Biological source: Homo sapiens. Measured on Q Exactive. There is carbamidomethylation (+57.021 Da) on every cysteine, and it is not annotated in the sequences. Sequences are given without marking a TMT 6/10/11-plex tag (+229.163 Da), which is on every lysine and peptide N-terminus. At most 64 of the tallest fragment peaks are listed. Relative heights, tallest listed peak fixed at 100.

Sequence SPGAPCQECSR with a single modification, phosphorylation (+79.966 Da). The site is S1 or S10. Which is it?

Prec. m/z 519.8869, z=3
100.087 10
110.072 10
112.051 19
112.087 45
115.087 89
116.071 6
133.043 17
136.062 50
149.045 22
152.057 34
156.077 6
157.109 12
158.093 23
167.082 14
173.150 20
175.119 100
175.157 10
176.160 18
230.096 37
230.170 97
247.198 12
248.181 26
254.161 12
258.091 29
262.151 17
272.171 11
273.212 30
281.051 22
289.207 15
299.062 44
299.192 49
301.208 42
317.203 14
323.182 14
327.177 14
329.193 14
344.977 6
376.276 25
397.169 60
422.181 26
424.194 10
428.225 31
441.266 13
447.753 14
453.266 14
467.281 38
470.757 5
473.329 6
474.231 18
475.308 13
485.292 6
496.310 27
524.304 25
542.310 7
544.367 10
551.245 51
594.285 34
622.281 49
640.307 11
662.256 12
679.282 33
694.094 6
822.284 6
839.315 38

Position of the modification: S1. Written out: S[Phospho]PGAPCQECSR. On the basis of b1 at 397.169, b3 at 551.245 and b4 at 622.281, the site that fits is S1, not S10.

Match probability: 90%
Peak identities: immonium R-17 = 112.087, immonium C(cam) = 133.043, y1-18 = 157.109, y1-17 = 158.093, y1 = 175.119, whole tag = 230.170, y2 = 262.151, b1 = 397.169, y3 = 422.181, b3-98 = 453.266, b4-98 = 524.304, b3 = 551.245, a4 = 594.285, b4 = 622.281, y5-17 = 662.256, y5 = 679.282, y6-17 = 822.284, y6 = 839.315